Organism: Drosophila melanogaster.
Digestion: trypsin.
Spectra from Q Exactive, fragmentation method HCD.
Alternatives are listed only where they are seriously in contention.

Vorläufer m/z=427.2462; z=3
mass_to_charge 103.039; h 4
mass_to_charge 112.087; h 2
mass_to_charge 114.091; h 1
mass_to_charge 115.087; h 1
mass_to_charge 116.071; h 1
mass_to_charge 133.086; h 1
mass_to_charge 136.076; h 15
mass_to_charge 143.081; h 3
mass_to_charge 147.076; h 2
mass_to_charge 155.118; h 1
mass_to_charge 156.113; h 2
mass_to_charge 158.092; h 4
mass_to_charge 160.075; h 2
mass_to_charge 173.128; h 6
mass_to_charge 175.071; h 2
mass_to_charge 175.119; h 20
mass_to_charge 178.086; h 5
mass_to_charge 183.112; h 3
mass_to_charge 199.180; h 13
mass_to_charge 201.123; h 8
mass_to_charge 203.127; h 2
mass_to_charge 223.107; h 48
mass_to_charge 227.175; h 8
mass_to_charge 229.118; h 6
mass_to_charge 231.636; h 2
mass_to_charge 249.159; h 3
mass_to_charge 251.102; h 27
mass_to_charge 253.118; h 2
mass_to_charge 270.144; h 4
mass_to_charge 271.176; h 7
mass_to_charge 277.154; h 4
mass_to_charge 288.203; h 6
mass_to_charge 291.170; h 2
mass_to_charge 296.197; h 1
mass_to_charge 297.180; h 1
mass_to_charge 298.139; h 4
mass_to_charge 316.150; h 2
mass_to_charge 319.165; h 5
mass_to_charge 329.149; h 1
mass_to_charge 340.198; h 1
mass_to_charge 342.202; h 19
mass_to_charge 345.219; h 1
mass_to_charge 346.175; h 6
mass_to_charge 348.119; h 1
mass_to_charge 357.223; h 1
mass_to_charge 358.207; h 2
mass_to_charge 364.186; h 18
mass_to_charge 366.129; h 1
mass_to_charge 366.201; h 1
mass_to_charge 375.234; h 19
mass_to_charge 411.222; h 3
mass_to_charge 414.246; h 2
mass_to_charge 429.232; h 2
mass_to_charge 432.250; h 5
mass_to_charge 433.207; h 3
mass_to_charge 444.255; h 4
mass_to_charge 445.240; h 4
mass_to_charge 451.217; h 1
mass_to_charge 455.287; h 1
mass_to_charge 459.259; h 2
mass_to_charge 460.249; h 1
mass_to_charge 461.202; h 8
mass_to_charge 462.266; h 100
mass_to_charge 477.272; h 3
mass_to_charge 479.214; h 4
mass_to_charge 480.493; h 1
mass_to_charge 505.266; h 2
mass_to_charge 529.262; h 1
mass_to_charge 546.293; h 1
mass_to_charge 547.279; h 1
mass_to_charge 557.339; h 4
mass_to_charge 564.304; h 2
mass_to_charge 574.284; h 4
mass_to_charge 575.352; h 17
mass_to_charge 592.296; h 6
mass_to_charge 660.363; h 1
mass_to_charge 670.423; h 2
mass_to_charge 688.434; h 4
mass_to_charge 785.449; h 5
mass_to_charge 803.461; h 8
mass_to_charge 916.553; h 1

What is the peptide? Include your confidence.
SYLLDLLSSIR - 0.99

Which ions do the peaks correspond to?
imm R-NH3 = 112.087 | imm Y = 136.076 | int(SS-CO) = 147.076 | y1-NH3 = 158.092 | int(LS-CO) = 173.128 | int(SS) = 175.071 | y1 = 175.119 | int(LS-H2O) = 183.112 | int(LL-CO) = 199.180 | int(LS) = 201.123 | a2 = 223.107 | int(LL) = 227.175 | int(LD) = 229.118 | y4^2 = 231.636 | int(YL-CO) = 249.159 | b2 = 251.102 | y2-NH3 = 271.176 | int(YL) = 277.154 | y2 = 288.203 | int(LLD) = 342.202 | b3-H2O = 346.175 | y3-H2O = 357.223 | y3-NH3 = 358.207 | b3 = 364.186 | y3 = 375.234 | int(DLLS) = 429.232 | y4-H2O = 444.255 | y4-NH3 = 445.240 | int(LLDL) = 455.287 | b4-H2O = 459.259 | y4 = 462.266 | b4 = 477.272 | int(YLLD) = 505.266 | y5-H2O = 557.339 | a5 = 564.304 | b5-H2O = 574.284 | y5 = 575.352 | b5 = 592.296 | y6-H2O = 670.423 | y6 = 688.434 | y7-H2O = 785.449 | y7 = 803.461 | y8 = 916.553

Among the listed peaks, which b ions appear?
b2, b3, b4 and b5.

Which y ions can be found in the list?
y1, y2, y3, y4, y5, y6, y7 and y8.